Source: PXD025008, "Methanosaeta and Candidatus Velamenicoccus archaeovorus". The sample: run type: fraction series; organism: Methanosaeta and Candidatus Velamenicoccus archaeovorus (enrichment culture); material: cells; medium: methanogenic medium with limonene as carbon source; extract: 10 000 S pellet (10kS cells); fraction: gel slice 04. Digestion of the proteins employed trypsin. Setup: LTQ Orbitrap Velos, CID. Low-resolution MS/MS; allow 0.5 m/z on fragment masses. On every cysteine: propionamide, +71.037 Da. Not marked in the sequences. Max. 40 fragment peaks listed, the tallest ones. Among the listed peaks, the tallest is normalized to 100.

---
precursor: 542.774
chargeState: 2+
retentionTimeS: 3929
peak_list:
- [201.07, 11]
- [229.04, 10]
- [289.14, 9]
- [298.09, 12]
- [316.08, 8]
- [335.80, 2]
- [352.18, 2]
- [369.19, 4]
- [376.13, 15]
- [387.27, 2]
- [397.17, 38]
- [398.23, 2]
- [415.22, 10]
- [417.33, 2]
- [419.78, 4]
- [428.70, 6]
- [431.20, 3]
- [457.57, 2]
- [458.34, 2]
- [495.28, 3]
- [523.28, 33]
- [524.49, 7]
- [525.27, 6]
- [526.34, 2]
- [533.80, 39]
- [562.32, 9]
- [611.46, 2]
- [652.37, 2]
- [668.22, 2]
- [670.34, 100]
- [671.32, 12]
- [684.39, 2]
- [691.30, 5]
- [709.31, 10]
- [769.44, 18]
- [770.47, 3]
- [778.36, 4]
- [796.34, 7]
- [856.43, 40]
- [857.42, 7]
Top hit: DLSVFFSGGR, 99%
Calculated monoisotopic mass: 1083.5349 Da; Bonds covered: 6 of 9; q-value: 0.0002
Assigned peaks: 201.07 = a2; 229.04 = b2; 289.14 = y3; 298.09 = b3-H2O; 316.08 = b3; 335.80 = y6++; 376.13 = y4; 397.17 = b4-H2O; 415.22 = b4; 419.78 = y8-H2O++; 428.70 = y8++; 523.28 = y5; 533.80 = p-H2O++; 562.32 = b5; 652.37 = y6-H2O; 670.34 = y6; 671.32 = y6 isotope; 691.30 = b6-H2O; 709.31 = b6; 769.44 = y7; 770.47 = y7 isotope; 778.36 = b7-H2O; 796.34 = b7; 856.43 = y8; 857.42 = y8 isotope